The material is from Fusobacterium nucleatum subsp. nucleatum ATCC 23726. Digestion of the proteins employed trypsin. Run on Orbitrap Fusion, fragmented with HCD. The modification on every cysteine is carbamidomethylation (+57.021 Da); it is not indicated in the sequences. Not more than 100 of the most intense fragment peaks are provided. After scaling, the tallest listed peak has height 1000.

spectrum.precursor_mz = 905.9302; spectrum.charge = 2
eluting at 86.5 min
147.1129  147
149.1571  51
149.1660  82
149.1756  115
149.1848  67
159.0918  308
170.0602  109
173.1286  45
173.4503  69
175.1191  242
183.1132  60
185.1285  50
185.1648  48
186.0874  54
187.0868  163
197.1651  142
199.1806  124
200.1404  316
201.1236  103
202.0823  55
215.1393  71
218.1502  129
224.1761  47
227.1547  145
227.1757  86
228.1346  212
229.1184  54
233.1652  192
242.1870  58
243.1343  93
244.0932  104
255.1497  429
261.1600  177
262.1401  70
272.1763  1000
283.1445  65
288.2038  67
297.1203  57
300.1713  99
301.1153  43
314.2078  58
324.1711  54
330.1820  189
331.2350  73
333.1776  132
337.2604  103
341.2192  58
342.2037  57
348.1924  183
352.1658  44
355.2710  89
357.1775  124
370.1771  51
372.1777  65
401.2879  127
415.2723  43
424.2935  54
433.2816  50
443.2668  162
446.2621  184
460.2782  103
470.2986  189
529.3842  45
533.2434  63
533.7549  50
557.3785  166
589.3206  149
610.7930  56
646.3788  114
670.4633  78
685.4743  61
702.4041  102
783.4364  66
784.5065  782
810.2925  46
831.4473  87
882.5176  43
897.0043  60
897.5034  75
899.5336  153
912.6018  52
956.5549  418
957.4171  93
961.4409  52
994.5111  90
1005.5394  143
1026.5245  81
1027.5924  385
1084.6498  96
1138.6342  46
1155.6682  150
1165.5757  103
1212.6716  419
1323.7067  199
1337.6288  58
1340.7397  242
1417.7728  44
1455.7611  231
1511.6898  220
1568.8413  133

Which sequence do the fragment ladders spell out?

The neutral mass calculated from the precursor m/z 905.9302 and charge 2+ is 1809.846 Da.

From a start of water plus a proton (19.018), the y ions read from the C-terminal end:
y1 147.1129: +128.0951 = K
y2 218.1502: +71.0373 = A
y3 331.2350: +113.0848 = L/I
y4 460.2782: +129.0432 = E
y5 589.3206: +129.0424 = E
y6 702.4041: +113.0835 = L/I
y7 831.4473: +129.0432 = E
y8 994.5111: +163.0638 = Y
y10 1165.5757: +171.0646 = a gap that may be G + N (this step gives no order)
y12 1337.6288: +172.0531 = a gap that may be D + G (this step gives no order)
y14 1511.6898: +174.0610 = tentatively S + S
From the final y ion to the whole peptide (MH+): 299.16 = a gap that may be L/I + W (this step gives no order)

From these steps alone: {299.16}{174.0610}{172.0531}{171.0646}YELEELAK. L is written for L/I.

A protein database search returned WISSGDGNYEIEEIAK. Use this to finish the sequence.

299.16 Da is WI, whose residues add up to 299.163.
174.0610 Da is SS, whose residues add up to 174.064.
172.0531 Da is GD, whose residues add up to 172.048.
171.0646 Da is GN, whose residues add up to 171.064.
Its calculated mass is 1809.842 Da, and the precursor gives 1809.846.

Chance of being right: 99%
Interpreted peaks: a2 272.1763 | y2-H2O 200.1404 | immonium W 159.0918 | y14 1511.6898 | y5 589.3206 | y1 147.1129 | y2 218.1502 | y4 460.2782 | y10 1165.5757 | y2-NH3 201.1236 | y6 702.4041 | b2 300.1713 | y8 994.5111 | y7 831.4473 | y3 331.2350 | int. EIE 372.1777 | y12 1337.6288 | y3-NH3 314.2078
Apparently also in the isolation window: KLLDQGQAGDNIGVLLR, charge 2, m/z 905.51; its peaks: y1 175.1191 | b2 242.1870 | y2 288.2038 | b3 355.2710 | y3 401.2879 | b4 470.2986 | y5 557.3785 | y6 670.4633 | b7 783.4364 | y7 784.5065 | y8 899.5336 | y9 956.5549 | b10 1026.5245 | y10 1027.5924 | y12 1212.6716 | y13 1340.7397 | y14 1455.7611 | y15 1568.8413